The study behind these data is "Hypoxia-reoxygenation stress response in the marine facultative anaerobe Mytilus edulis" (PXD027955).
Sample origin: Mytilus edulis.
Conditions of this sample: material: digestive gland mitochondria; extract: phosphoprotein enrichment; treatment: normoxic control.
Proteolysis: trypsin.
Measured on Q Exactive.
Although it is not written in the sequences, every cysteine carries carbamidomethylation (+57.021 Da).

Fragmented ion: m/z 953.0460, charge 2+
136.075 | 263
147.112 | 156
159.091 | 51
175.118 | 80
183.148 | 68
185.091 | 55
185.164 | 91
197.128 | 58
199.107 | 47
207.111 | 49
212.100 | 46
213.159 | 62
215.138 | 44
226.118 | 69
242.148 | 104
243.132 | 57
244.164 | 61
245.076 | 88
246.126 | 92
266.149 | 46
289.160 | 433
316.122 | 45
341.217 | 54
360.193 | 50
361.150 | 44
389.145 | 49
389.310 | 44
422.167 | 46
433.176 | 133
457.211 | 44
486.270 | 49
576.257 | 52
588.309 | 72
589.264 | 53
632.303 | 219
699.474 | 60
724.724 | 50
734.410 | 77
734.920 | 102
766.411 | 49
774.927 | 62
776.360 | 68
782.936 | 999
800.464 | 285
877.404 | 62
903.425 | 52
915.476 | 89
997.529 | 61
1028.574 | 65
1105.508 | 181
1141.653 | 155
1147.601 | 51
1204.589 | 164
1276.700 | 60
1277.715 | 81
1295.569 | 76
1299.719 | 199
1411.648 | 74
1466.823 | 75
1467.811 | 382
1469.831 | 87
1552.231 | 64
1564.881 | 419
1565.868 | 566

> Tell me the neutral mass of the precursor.
Subtract 1.00728 from the m/z and multiply the result by 2: 1904.077 Da.

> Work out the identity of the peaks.
y1: 175.12
a2: 185.16
internal-TL-H2O: 197.13
b2: 213.16
internal-TL: 215.14
internal-QP: 226.12
internal-LQ: 242.15
internal-PPA: 266.15
y2: 289.16
b3: 341.22
y5: 588.31
y14^2: 734.41
y15^2: 782.94
y7: 800.46
y9: 1028.57
y10: 1141.65
y12: 1299.72
y14: 1467.81

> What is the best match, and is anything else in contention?
#1 VLQPPAGTLLDVLALDNR 99%

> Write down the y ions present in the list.
y1, y2, y5, y7, y9, y10, y12, y14 and y15.

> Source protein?
TGFBI (MEDL_67312, A0A8S3VGV7), residues 619 to 636; number of other genes with the same peptide: 1.

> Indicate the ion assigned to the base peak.
The signal at m/z 782.936 is annotated y15^2: the last 15 residues (PPAGTLLDVLALDNR), charge 2+.